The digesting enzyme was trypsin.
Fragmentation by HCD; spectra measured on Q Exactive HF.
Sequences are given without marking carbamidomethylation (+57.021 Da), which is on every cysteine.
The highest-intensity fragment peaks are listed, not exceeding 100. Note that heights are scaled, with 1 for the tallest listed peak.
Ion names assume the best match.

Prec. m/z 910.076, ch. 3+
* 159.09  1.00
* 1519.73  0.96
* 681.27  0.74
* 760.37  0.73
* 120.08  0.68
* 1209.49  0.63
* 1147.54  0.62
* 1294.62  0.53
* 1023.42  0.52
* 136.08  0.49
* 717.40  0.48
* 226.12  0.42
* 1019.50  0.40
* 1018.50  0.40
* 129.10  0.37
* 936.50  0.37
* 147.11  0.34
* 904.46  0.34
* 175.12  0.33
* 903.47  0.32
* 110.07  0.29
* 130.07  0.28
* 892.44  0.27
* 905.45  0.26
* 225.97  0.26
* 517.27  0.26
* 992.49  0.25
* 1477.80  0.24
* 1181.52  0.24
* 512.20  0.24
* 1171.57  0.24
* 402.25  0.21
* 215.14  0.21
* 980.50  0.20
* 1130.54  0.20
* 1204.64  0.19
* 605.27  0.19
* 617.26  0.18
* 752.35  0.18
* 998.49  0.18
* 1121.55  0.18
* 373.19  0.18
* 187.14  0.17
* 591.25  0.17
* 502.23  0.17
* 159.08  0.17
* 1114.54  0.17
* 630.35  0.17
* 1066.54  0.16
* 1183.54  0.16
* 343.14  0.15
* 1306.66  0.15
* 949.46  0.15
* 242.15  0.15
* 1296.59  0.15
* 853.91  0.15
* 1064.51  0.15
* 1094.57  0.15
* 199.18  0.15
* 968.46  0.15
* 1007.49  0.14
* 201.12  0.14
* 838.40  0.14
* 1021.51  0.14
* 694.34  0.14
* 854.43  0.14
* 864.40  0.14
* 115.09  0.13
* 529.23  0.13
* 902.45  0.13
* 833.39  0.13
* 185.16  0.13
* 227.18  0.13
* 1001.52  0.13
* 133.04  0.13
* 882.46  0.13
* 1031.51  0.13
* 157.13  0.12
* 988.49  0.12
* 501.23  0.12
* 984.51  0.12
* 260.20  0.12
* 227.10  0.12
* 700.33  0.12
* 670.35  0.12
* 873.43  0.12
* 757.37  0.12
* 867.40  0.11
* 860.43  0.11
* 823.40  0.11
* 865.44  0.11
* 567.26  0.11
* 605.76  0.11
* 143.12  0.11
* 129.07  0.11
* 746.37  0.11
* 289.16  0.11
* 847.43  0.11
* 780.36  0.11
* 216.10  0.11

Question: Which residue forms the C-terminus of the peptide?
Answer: R (arginine).

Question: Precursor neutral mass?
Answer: Applying (m/z − 1.00728) × 3 yields 2727.206 Da.

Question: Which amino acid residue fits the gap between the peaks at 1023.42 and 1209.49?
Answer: The residue matching the gap of 186.07 is tryptophan (W), residue mass 186.08.

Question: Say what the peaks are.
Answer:
  175.12 y1 +R
  289.16 y2 +N
  402.25 y3 +L
  517.27 y4 +D
  630.35 y5 +I
  717.40 y6 +S
  903.47 y7 +W
  1018.50 y8 +D
  1147.54 y9 +E
  1294.62 y10 +F
  1519.73 y12 +PQ
  760.37 y12^2
  681.27 b7
  1023.42 b10 +PMN
  512.20 b10^2
  1209.49 b11 +W
  501.23 y8-NH3^2
  343.14 int(PMN)
  373.19 int(PQF)
  617.26 int(PQFED)
  110.07 H immonium
  120.08 F immonium
  159.09 W immonium
  1019.50 y8+i

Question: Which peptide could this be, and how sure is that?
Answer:
* SNHGPGMPMNWPQFEDWSIDLNR [confident]

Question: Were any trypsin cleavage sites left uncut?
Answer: None present.

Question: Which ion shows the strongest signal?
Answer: m/z 159.09 is assigned as W immonium, that is, the immonium ion of tryptophan.

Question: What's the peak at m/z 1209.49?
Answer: m/z 1209.49 is due to b11, that is, the first 11 residues (SNHGPGMPMNW), charge 1+.

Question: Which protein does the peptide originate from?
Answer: Protein kinase C and casein kinase substrate in neurons 2 (PACSIN2, A0A2U9B2Z6), residues 287 to 309.